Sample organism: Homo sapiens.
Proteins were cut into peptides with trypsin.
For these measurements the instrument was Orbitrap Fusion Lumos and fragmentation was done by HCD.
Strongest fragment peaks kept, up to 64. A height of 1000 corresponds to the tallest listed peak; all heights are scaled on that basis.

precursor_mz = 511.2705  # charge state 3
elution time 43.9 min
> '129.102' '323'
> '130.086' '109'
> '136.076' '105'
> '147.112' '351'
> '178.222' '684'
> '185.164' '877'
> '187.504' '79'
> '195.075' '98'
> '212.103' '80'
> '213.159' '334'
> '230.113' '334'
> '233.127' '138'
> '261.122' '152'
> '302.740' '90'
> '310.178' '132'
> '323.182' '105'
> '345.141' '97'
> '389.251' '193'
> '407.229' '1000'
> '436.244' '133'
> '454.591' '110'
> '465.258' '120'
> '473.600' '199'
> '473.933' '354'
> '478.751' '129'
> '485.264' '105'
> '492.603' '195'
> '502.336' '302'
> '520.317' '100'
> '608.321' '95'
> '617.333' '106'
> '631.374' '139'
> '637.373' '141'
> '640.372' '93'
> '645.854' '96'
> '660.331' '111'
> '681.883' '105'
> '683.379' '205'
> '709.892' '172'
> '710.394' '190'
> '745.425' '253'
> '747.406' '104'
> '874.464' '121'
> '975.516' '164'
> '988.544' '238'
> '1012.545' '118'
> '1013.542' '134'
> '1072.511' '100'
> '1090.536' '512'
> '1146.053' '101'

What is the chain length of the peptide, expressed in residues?
The peptide has 12 residues.

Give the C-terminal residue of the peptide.
Lysine, i.e. K.

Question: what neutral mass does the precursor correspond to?
With 1.00728 as the proton mass, (m/z − 1.00728) × 3 = 1530.790 Da.

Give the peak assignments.
147.11 (y1) | 389.25 (y2) | 502.34 (y3) | 631.37 (y4) | 745.43 (y5) | 874.46 (y6) | 975.52 (y7) | 1090.54 (y8) | 660.33 (y10^2) | 213.16 (b2) | 129.10 (y1-H2O) | 130.09 (y1-NH3) | 1072.51 (y8-H2O) | 185.16 (a2) | 345.14 (internal TQD)

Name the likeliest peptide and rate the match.
LVTQDTENELK(gg)K
How sure: 0.99

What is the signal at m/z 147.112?
m/z 147.112 is due to y1, that is, the last residue (K), charge 1+.

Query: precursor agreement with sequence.
+0.5 ppm, based on a calculated m/z of 511.2703.